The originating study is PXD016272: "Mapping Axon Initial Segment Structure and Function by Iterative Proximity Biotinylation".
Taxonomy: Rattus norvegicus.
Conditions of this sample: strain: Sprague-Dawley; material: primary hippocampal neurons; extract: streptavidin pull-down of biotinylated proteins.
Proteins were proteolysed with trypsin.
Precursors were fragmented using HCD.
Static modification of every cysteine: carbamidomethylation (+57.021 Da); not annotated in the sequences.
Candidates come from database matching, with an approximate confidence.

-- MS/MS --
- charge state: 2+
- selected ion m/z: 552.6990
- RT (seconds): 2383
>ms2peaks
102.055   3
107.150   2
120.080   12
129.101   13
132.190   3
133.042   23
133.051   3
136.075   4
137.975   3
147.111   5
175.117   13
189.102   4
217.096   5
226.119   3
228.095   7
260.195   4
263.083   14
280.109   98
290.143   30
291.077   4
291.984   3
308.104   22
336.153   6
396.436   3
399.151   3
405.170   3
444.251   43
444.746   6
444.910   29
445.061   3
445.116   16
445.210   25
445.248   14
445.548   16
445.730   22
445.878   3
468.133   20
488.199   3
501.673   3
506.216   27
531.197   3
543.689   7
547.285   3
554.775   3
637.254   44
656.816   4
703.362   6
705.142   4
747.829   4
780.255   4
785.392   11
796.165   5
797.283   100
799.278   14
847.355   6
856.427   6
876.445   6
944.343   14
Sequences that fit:
#1 CFCMTDDR - 99%
Modifications: only the fixed ones
Formula: C42H65N13O16S3
Intensity explained: 55%
Cleavages seen: 7 of 7
Precursor neutral mass: 1103.383 Da
Residues the ladder does not order: none
Matched peaks: y6 (797.283) | a2 (280.109) | y5 (637.254) | y2 (290.143) | y4 (506.216) | a1 (133.042) | b2 (308.104) | b3 (468.133) | y7 (944.343) | y1 (175.117) | imm F (120.080) | precursor-H2O²⁺ (543.689) | y6-NH3 (780.255) | y4-H2O (488.199) | y6²⁺ (399.151) | y3 (405.170)